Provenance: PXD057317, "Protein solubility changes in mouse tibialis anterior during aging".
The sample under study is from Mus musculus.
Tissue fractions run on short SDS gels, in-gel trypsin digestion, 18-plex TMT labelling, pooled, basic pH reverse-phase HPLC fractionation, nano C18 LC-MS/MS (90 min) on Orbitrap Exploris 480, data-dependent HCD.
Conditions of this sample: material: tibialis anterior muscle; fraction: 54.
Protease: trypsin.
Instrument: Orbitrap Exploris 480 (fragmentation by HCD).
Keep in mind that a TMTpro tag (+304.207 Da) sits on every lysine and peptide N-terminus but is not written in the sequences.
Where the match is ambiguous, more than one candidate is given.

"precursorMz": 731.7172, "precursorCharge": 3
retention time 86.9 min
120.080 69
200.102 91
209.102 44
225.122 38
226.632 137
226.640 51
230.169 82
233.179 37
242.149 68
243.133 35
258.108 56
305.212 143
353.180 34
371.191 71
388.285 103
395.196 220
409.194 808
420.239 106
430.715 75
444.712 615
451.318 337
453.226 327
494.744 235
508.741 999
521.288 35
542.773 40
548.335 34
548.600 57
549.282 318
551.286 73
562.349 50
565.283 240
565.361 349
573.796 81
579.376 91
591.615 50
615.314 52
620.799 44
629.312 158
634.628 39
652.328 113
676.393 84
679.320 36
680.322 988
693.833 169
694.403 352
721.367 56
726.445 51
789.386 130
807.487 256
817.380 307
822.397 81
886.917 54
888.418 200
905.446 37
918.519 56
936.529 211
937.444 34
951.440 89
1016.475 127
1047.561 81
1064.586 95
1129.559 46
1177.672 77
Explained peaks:
  200.102 int AQ
  209.102 int HA
  225.122 int EL-H2O
  242.149 int QL
  243.133 int EL
  258.108 int QE
  305.212 intact tag
  353.180 int LQE-H2O
  371.191 int LQE
  409.194 b4++
  420.239 b1
  444.712 b5++
  451.318 y1
  508.741 b6++
  521.288 a2
  548.335 y2-NH3
  549.282 b2
  565.283 b7++
  565.361 y2
  620.799 b8-NH3++
  629.312 b8++
  652.328 a3
  676.393 y3-H2O
  680.322 b3
  693.833 b9++
  694.403 y3
  789.386 a4
  807.487 y4
  817.380 b4
  888.418 b5
  918.519 y5-H2O
  936.529 y5
  1016.475 b6
  1047.561 y6-NH3
  1064.586 y6
  1129.559 b7
  1177.672 y7
Best candidate: DEMHAQLQELENK, probability 99%
Modifications: only the fixed ones | Formula: C81[13C]14H155N21[15N]4O31S | Theoretical neutral mass: 2192.1393 Da | Explained intensity: 77% | Backbone bonds with an ion: 12 of 12 | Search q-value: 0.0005 | Residues whose order the peaks leave open: none